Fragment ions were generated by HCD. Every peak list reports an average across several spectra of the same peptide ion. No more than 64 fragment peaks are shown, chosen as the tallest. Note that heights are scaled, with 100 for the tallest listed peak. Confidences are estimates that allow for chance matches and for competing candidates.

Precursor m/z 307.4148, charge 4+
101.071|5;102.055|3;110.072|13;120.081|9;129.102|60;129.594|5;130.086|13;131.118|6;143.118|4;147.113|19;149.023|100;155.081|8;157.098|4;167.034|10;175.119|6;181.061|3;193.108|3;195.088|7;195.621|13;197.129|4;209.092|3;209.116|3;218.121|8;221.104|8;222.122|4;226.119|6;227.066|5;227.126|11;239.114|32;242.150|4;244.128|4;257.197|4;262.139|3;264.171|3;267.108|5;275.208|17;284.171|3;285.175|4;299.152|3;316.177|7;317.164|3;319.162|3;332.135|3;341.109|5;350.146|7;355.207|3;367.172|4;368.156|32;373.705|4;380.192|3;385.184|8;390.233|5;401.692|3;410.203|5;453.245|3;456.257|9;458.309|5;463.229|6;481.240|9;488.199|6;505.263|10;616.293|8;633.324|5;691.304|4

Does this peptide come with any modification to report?
No reportable modification.

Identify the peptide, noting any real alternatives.
THEILQDDKK - 99%

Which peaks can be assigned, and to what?
imm Q: 101.071
imm E: 102.055
imm H: 110.072
y1-18: 129.102
y2-17^2: 129.594
y1-17: 130.086
y1: 147.113
y3^2: 195.621
b2-18: 221.104
b2: 239.114
y4-18^2: 244.128
y2-18: 257.197
y2: 275.208
y5^2: 317.164
b3-18: 350.146
b3: 368.156
y6^2: 373.705
int. HEI: 380.192
y3: 390.233
b7-18^2: 410.203
a4: 453.245
b4-18: 463.229
b4: 481.240
y4: 505.263
y5-17: 616.293
y5: 633.324